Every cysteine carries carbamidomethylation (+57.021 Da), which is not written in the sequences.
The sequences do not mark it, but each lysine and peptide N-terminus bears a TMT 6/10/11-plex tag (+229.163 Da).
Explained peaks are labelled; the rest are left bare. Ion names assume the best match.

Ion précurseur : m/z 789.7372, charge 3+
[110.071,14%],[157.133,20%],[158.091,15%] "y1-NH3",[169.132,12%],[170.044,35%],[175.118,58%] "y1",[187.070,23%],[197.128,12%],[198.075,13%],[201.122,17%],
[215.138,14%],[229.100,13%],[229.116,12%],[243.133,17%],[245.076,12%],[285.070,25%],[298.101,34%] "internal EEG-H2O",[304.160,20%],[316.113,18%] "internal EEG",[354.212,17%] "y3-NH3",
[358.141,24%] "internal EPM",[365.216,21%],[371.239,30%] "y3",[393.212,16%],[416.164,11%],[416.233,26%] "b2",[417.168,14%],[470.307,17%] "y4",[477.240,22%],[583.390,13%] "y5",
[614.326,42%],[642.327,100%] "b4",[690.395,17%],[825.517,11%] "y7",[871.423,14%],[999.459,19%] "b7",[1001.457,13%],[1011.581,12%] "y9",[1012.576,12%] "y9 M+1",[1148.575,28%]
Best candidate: GEPEPMEVEEGELEIVPVR
Match confidence: near certain
Close rivals: none close
Bond coverage: 9 of 18
Neutral mass: 2366.190 Da

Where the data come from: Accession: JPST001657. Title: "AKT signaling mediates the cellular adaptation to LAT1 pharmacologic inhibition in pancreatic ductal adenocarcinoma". This one is from Homo sapiens. The protease used was trypsin. Run on Q Exactive.